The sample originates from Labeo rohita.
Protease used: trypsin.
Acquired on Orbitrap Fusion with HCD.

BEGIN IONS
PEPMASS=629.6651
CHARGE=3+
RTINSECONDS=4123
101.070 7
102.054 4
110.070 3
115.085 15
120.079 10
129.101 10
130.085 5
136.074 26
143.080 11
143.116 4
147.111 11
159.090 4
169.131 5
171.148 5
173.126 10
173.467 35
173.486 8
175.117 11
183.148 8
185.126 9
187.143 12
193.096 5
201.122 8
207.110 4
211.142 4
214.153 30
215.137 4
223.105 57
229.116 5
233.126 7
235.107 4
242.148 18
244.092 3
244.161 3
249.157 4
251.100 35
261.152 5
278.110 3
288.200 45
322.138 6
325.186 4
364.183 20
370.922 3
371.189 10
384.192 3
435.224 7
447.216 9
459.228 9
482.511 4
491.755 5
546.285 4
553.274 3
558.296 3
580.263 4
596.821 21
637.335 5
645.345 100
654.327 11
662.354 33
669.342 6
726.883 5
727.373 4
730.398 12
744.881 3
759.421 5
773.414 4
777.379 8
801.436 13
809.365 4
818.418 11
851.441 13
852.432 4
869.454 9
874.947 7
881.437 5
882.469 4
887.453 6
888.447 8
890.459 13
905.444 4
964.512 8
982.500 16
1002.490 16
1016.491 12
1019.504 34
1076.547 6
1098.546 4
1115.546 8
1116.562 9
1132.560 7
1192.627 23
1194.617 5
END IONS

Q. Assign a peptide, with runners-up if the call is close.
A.
1. SYIAYPPLTNIHNDLR, confident

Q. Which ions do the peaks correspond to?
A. 110.070 [H immonium]; 136.074 [Y immonium]; 175.117 [y1+]; 223.105 [a2+]; 251.100 [b2+]; 288.200 [y2+]; 364.183 [b3+]; 435.224 [b4+]; 491.755 [y8++]; 580.263 [b5-H2O+]; 596.821 [y10++]; 645.345 [y11++]; 654.327 [y5+]; 726.883 [y12++]; 887.453 [b8-H2O+]; 982.500 [y8+]; 1192.627 [y10+]

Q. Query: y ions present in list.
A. y1, y2, y5, y8, y10, y11 and y12.

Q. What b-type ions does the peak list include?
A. b2, b3 and b4.

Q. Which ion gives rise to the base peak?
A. The peak at m/z 645.345 is y11++: the last 11 residues (PPLTNIHNDLR), charge 2+.